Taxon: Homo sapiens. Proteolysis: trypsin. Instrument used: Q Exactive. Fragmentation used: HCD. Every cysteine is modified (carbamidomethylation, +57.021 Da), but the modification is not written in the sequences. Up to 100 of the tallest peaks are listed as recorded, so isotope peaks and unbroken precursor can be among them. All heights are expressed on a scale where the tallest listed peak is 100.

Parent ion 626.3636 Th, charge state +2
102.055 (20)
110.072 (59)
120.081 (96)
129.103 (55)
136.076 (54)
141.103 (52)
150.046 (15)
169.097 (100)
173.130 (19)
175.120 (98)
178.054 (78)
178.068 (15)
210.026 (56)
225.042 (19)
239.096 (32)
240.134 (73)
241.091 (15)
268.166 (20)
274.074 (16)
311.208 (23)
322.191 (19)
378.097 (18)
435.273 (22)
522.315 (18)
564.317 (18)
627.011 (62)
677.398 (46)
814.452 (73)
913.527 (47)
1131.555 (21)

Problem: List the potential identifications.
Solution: APAVVHIELFR
Match confidence: near certain, 99%

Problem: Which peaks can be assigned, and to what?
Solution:
175.120	y1
322.191	y2
435.273	y3
564.317	y4
677.398	y5
814.452	y6
913.527	y7
169.097	b2
240.134	b3
141.103	a2
268.166	internal PAV
102.055	immonium E
110.072	immonium H
120.081	immonium F